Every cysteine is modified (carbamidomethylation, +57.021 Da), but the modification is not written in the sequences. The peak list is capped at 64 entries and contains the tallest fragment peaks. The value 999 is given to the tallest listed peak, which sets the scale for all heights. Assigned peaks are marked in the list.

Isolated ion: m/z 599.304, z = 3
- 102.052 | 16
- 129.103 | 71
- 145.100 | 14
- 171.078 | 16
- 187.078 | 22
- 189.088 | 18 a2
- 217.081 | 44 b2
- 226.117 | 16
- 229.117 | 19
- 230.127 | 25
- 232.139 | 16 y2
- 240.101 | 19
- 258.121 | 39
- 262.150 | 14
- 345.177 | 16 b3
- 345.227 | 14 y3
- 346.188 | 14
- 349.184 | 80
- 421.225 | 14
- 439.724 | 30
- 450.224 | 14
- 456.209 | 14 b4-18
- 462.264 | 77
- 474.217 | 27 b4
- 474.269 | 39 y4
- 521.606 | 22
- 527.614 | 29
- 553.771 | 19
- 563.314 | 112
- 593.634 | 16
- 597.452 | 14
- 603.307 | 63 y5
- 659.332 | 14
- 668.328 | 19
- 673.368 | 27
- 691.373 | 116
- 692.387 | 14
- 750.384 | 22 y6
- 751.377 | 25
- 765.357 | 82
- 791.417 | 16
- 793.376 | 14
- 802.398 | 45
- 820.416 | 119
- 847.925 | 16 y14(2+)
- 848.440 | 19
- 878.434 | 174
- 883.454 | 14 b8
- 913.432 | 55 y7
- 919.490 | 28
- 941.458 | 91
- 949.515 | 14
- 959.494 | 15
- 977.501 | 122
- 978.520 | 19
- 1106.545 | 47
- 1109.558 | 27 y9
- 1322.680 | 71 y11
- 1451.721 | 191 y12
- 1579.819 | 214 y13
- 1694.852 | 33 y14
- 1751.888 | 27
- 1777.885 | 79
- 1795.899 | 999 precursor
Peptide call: TDKEGRPVYFEELGR (confidence 99%)
PTMs: none
Calculated mass: 1794.8901 Da
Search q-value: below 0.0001
Neutral mass: 1794.890 Da
Order not shown by the fragments: G5-R6, P7-V8, G14-R15

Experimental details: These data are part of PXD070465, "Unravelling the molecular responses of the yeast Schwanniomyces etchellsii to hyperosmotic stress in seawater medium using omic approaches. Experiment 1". Proteolysis: trypsin. Recorded on TripleTOF 6600+.